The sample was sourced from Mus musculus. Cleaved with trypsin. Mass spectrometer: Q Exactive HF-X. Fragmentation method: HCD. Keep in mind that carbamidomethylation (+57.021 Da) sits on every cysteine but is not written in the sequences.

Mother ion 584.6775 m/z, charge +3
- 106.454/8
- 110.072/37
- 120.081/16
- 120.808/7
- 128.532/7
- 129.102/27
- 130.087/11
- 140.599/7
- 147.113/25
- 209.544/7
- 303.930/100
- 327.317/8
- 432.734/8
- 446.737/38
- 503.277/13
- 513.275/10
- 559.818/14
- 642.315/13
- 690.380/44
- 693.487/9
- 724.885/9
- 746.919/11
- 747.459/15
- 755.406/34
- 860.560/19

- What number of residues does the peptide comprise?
  14 residues in total.

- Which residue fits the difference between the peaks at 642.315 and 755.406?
  Between the peaks lies a gap of 113.091, matching leucine or isoleucine (L/I), for which the residue mass is 113.084.

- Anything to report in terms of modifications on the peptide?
  No modifications to list.

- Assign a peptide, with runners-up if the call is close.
  * ERDQLLHILFNLIK (99%)

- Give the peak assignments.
  110.072: H immonium | 120.081: F immonium | 129.102: y1-H2O | 130.087: y1-NH3 | 147.113: y1 | 446.737: b7++ | 503.277: b8++ | 513.275: internal RDQL | 559.818: b9++ | 642.315: b5 | 690.380: b11++ | 746.919: b12++ | 755.406: b6 | 860.560: y7

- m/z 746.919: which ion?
  You are looking at b12++ at m/z 746.919, which corresponds to the first 12 residues (ERDQLLHILFNL), charge 2+.